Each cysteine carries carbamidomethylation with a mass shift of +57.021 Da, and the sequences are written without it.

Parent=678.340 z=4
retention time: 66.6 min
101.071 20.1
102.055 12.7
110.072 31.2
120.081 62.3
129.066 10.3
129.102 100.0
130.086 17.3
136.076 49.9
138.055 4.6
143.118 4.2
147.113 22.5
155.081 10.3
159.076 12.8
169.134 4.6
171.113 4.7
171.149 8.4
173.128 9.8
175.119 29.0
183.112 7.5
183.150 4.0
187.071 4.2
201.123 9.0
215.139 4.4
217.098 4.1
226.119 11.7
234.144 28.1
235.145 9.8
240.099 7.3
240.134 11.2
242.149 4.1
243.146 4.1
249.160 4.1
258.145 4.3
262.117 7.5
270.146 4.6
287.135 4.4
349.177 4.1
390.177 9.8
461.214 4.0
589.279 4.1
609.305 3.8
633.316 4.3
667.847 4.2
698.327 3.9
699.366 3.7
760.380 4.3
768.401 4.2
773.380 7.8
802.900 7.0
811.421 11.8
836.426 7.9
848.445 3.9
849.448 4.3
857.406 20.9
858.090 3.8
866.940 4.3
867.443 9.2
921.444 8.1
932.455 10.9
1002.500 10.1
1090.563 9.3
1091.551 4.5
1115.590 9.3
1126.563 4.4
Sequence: FNQAQSGN[+0.9840]IQSTVMLDKQKELDSK
Confidence in the match: 35%
Close rivals: FNQAQSGNIQSTVMLDKQ[+0.9840]KELDSK (confidence 20%); FNQAQSGNIQ[+0.9840]STVMLDKQKELDSK (confidence 20%); FNQAQ[+0.9840]SGNIQSTVMLDKQKELDSK (confidence 5%)
From protein: Signal transducer and activator of transcription 1-alpha/beta (STAT1, P42224)
Residues: 122-145
Protein's organism: Homo sapiens
Fragment matches (best match):
147.113  y1
234.144  y2
349.177  y3
1090.563  y9
667.847  y11(2+)
811.421  y14(2+)
262.117  b2
390.177  b3
461.214  b4
589.279  b5
932.455  b17(2+)
129.102  y1-H2O
130.086  y1-NH3
802.900  y14-NH3(2+)
866.940  y15-NH3(2+)
287.135  int. AQS
101.071  immonium Q
102.055  immonium E
120.081  immonium F

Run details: The biological source of the sample is Homo sapiens. Sample conditions: material: primary fibroblasts; treatment: untreated control; extract: cytoplasmic fraction; method: LC-MS/MS data-dependent, Q Exactive, label-free. The protease used was trypsin. The experiment used HCD for fragmentation.